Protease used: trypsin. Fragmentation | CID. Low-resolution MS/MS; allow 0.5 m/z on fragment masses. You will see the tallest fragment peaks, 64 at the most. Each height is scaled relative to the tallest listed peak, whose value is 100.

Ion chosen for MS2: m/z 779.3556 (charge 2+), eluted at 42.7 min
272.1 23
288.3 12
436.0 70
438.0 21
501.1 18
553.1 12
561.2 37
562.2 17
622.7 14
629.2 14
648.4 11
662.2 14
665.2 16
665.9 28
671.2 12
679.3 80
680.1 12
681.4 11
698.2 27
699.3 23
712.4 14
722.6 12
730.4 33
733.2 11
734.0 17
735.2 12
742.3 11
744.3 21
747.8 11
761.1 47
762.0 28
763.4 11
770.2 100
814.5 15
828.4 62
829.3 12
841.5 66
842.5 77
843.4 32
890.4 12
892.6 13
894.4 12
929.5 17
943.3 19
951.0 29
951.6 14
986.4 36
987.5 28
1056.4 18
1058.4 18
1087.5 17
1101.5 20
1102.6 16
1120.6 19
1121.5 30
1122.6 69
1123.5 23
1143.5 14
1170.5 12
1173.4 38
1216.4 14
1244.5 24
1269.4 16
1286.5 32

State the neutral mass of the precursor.
Mass (neutral) 1556.697 Da, computed as (m/z − 1.00728) × 2.

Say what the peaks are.
272.1 is y2 | 828.4 is y8 | 943.3 is y9 | 1058.4 is y10 | 1173.4 is y11 | 1244.5 is y12 | 622.7 is y12^2+ | 679.3 is y13^2+ | 730.4 is b7 | 1286.5 is b13 | 770.2 is precursor-H2O^2+ | 829.3 is y8 13C

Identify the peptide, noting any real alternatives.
{"SLLADDDPSDDAAPR": "99%"}

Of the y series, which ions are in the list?
y2, y8, y9, y10, y11, y12 and y13.